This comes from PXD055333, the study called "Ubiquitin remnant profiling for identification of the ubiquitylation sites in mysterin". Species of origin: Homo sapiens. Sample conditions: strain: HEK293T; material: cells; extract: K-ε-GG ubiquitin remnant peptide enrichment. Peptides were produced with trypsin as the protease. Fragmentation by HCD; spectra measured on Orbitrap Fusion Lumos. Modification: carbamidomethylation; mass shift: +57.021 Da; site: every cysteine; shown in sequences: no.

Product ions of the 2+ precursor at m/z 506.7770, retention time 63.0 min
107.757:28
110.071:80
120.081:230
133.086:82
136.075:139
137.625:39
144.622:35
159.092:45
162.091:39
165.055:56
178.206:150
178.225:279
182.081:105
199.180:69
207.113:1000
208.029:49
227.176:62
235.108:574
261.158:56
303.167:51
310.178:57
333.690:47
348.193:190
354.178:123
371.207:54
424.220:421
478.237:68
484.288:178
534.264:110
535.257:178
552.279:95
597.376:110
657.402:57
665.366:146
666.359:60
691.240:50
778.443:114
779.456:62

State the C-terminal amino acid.
Y = tyrosine.

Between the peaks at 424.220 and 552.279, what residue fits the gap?
Spacing 128.059 -> glutamine (Q), residue mass 128.059.

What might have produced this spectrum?
1. SFILQK[GG]Y [almost certain, 99%]

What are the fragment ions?
imm. F 120.081 | imm. Y 136.075 | y1+ 182.081 | internal IL-CO 199.180 | a2+ 207.113 | internal IL 227.176 | b2+ 235.108 | b3+ 348.193 | internal QK[GG] 371.207 | y2+ 424.220 | internal LQK[GG] 484.288 | y3-H2O+ 534.264 | y3-NH3+ 535.257 | y3+ 552.279 | internal ILQK[GG] 597.376 | y4+ 665.366 | y5+ 778.443

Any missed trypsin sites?
There are none.

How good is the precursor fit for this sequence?
Calculated m/z 506.7767 implies an error of +0.5 ppm.

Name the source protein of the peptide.
CUE domain-containing protein 2 (CUEDC2, Q9H467), residues 214 to 220.